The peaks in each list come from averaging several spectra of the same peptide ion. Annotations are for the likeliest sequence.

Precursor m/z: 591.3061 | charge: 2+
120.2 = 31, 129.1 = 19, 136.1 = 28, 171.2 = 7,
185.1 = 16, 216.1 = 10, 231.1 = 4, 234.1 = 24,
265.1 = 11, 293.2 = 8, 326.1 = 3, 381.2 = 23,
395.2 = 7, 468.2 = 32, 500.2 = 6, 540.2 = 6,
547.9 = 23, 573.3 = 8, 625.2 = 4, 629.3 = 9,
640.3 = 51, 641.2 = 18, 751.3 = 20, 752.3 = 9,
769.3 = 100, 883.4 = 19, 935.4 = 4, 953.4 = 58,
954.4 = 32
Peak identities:
120.2 → immonium F
129.1 → y1-H2O
216.1 → y2-H2O
234.1 → y2
381.2 → y3
395.2 → b4-H2O
468.2 → y4
625.2 → b6-H2O
640.3 → y6
641.2 → y6 M+1
751.3 → y7-H2O
752.3 → y7-H2O M+1
769.3 → y7
935.4 → y9-H2O
953.4 → y9
954.4 → y9 M+1
Likeliest peptide: EVAIETASFSK, near certain
Chemical formula: C52H84N12O19 | Monoisotopic mass: 1180.5976 Da | Explained intensity: 75% | Residues the ladder does not order: E1-V2, A3-I4, T6-A7, S10-K11

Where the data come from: The sample was sourced from Zea mays. Fragmentation = HCD. Fragment m/z values are accurate only to about 0.5.